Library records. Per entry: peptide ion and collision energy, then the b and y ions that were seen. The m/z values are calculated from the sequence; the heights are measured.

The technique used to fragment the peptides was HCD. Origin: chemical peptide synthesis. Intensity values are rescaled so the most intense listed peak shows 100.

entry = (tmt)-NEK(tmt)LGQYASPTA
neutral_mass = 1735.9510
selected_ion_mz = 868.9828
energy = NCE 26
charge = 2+
# mass, Int., ion
191.103, 2, y2
288.155, 28, y3
344.213, 1, b1
375.187, 9, y4
473.256, 3, b2
564.843, 7, b6++
609.288, 2, y6
646.374, 17, b7++
681.893, 38, b8++
725.409, 100, b9++
773.935, 2, b10++
794.368, 1, y8
824.459, 23, b11++
830.514, 2, b3
943.598, 3, b4
1000.619, 1, b5
1128.678, 3, b6
1291.741, 2, b7
1362.778, 4, b8
1449.810, 6, b9

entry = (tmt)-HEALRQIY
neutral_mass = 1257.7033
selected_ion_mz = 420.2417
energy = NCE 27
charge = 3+
# mass, Int., ion
182.081, 40, y1
184.118, 11, b1++
248.639, 25, b2++
284.158, 20, b3++
295.165, 2, y2
340.700, 1, b4++
367.229, 32, b1
418.751, 31, b5++
482.780, 100, b6++
496.272, 9, b2
539.322, 75, b7++
567.309, 16, b3
579.325, 11, y4
692.409, 19, y5
763.446, 14, y6
892.489, 3, y7

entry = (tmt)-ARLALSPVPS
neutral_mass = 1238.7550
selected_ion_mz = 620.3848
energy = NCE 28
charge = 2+
# mass, Int., ion
203.103, 80, y2
399.224, 1, y4
421.276, 6, b6++
469.803, 14, b7++
519.337, 93, b8++
567.863, 6, b9++
599.340, 2, y6
641.430, 1, b4
754.514, 4, b5
841.546, 11, b6
938.598, 2, b7
1037.667, 100, b8

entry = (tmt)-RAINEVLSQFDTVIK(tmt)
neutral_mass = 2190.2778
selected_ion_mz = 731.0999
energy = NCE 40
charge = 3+
# mass, Int., ion
193.639, 2, b1++
229.158, 1, b2++
285.700, 1, b3++
342.721, 8, b4++
376.276, 81, y1
386.271, 6, b1
407.243, 100, b5++
456.777, 50, b6++
489.360, 86, y2
513.319, 34, b7++
556.835, 20, b8++
570.393, 3, b3
588.428, 27, y3
620.864, 16, b9++
684.435, 6, b4
689.476, 33, y4
694.398, 3, b10++
751.912, 19, b11++
802.436, 2, b12++
804.503, 26, y5
813.478, 39, b5
912.546, 22, b6
951.571, 15, y6
1025.630, 11, b7
1079.630, 3, y7
1112.662, 8, b8
1166.662, 4, y8
1240.721, 5, b9
1279.746, 1, y9
1502.816, 3, b11

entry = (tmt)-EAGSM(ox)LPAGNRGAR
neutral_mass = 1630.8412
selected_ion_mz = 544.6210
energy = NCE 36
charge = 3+
# mass, Int., ion
175.119, 74, y1
230.143, 5, y4++
246.156, 4, y2
287.164, 7, y5++
303.178, 21, y3
315.675, 9, y6++
351.194, 2, y7++
359.213, 32, b1
399.720, 100, y8++
430.250, 14, b2
456.262, 28, y9++
459.279, 2, y4
487.271, 21, b3
573.296, 7, y11++
574.303, 81, b4
601.807, 7, y12++
630.343, 19, y6
637.325, 18, y13++
665.343, 4, b11++
693.854, 5, b12++
701.380, 12, y7
721.339, 84, b5
729.372, 19, b13++
798.433, 63, y8
834.423, 32, b6
911.517, 5, y9